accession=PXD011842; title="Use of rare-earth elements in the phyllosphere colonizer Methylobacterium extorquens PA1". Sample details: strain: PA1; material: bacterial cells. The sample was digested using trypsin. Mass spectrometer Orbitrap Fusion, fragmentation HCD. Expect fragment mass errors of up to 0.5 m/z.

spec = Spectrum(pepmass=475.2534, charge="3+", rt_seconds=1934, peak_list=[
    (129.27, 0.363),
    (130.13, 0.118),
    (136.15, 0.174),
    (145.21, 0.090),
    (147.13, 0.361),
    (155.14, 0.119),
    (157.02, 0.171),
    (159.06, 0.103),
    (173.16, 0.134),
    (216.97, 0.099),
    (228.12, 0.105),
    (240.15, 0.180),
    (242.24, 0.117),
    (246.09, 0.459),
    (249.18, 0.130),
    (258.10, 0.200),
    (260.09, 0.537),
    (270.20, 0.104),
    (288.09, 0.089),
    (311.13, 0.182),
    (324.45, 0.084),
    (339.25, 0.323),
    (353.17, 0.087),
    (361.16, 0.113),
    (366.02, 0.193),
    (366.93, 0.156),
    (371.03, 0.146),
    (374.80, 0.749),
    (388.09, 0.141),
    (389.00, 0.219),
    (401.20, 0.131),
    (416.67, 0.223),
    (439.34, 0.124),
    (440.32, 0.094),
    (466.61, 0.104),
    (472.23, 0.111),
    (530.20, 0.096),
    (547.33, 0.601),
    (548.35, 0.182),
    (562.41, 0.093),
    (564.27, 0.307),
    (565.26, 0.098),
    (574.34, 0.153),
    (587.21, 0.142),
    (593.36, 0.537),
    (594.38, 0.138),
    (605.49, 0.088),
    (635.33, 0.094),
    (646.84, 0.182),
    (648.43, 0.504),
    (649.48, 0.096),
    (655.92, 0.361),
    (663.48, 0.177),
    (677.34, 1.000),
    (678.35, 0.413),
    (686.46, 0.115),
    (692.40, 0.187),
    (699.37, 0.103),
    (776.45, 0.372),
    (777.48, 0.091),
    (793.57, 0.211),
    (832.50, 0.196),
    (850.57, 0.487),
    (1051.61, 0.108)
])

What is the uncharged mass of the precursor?
First m/z − 1.00728, then × 3: 1422.738 Da.

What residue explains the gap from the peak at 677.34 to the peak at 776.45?
The difference is 99.11, which corresponds to valine (V), residue mass 99.07.

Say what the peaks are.
y1 +K at 147.13 | y2 +I at 260.09 | y5 +ASE at 547.33 | y6 +T at 648.43 | y11++ at 655.92 | b4 at 562.41 | b5 +D at 677.34 | b5++ at 339.25 | b6 +V at 776.45 | b6++ at 389.00 | b7++ +T at 439.34 | y2-H2O at 242.24 | a2 at 249.18 | immonium Y at 136.15 | y5 13C at 548.35 | y6 13C at 649.48 | b5 13C at 678.35 | b6 13C at 777.48

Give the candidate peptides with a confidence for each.
LYREDVTASEIK
Match confidence: 99%
Also possible: none found

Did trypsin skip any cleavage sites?
1 (after R3).

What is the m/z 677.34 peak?
Assignment for m/z 677.34: b5, i.e. the first 5 residues (LYRED), charge 1+.

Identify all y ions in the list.
y1, y2, y5, y6 and y11.